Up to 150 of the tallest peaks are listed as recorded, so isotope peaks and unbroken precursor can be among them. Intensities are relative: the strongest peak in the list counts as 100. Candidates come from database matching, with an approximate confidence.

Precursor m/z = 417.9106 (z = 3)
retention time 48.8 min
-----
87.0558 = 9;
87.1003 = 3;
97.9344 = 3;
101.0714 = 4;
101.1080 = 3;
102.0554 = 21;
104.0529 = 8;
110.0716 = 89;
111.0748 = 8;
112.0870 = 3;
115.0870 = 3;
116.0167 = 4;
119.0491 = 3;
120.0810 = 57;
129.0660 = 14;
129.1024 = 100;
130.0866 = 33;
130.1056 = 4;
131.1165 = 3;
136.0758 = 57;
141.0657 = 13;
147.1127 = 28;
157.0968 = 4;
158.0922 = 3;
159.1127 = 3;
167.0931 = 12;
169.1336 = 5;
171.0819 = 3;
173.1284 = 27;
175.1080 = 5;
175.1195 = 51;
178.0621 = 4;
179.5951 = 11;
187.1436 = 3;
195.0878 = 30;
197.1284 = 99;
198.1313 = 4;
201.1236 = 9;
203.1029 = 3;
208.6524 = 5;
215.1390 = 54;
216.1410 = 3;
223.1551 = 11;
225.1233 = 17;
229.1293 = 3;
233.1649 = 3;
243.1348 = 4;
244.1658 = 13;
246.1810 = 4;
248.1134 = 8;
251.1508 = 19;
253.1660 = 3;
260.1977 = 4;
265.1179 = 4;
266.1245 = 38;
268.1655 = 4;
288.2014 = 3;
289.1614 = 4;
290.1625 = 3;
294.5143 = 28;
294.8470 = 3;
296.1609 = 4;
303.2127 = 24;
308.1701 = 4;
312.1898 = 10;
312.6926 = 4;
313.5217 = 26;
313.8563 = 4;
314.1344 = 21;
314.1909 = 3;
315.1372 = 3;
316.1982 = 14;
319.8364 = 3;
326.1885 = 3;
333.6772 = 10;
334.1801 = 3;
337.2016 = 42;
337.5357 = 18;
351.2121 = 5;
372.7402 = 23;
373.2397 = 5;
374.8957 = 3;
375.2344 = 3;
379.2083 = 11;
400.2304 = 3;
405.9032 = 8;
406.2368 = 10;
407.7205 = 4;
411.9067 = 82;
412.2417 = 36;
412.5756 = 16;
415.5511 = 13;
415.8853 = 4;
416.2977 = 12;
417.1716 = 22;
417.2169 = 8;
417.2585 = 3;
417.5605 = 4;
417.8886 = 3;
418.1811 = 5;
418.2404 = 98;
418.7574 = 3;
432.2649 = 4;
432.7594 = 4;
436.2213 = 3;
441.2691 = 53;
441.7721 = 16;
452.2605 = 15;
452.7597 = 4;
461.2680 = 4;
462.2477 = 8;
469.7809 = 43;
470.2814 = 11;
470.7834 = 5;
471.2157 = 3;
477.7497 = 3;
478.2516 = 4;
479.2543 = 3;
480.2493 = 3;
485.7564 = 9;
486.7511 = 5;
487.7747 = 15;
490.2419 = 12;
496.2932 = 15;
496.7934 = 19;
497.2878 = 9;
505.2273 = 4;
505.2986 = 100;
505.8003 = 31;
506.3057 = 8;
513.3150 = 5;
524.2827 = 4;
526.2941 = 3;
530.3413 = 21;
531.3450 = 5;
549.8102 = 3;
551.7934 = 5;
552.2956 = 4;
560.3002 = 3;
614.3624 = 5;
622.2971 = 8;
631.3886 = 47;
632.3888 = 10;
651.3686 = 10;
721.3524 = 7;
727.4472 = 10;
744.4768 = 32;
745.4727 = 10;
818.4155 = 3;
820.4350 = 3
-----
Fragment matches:
ion	m/z
y9^2	505.2986
imm. H	110.0716
parent-H2O^3	411.9067
a2	215.1390
y7^2	441.2691
y1	175.1195
y5	631.3886
y8^2	469.7809
y9^3	337.2016
internal AGH	266.1245
parent-H2O^3 isotope	412.2417
y6	744.4768
y9^2 isotope	505.8003
internal GH	195.0878
y8^3	313.5217
y2	303.2127
y6^2	372.7402
a1	102.0554
y4	530.3413
internal HL	251.1508
y9^3 isotope	337.5357
b2-H2O	225.1233
y7^2 isotope	441.7721
parent-H2O^3 2nd isotope	412.5756
y9-H2O^2	496.2932
y5^2	316.1982
internal AG	129.0660
y3	416.2977
b5-H2O	490.2419
internal GH-CO	167.0931
y8^2 isotope	470.2814
internal HL-CO	223.1551
internal LAGH	379.2083
y5 isotope	632.3888
y6-NH3	727.4472
imm. N	87.0558
imm. H isotope	111.0748
y9^2 2nd isotope	506.3057
y8^2 2nd isotope	470.7834
y4 isotope	531.3450
y5-NH3	614.3624
y3^2	208.6524
y4-NH3	513.3150
y6^2 isotope	373.2397
y7-NH3^2	432.7594
y8^3 isotope	313.8563
y8-NH3^2	461.2680
internal AG-CO	101.0714
b3-H2O	296.1609
internal GHL	308.1701
b2	243.1348
y7-H2O^2	432.2649
y8^3 2nd isotope	314.1909
imm. R-NH3	112.0870
imm. K	101.1080
y1-NH3	158.0922
y10^3	374.8957
a2 isotope	216.1410
b8-H2O	818.4155
Possible sequences:
1. ELAGHLTNLKR (confidence 99%)
Chemical formula: C54H94N18O16; Share of listed intensity explained: 54%; Cleavages seen: 10 of 10; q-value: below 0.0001; Measured neutral mass: 1250.710 Da; Residues the ladder does not order: none

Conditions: Source organism: Nematostella vectensis. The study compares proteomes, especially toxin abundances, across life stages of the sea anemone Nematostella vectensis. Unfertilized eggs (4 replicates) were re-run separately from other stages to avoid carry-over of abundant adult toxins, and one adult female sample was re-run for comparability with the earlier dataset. Cleaved with trypsin. Acquired on Q Exactive with HCD.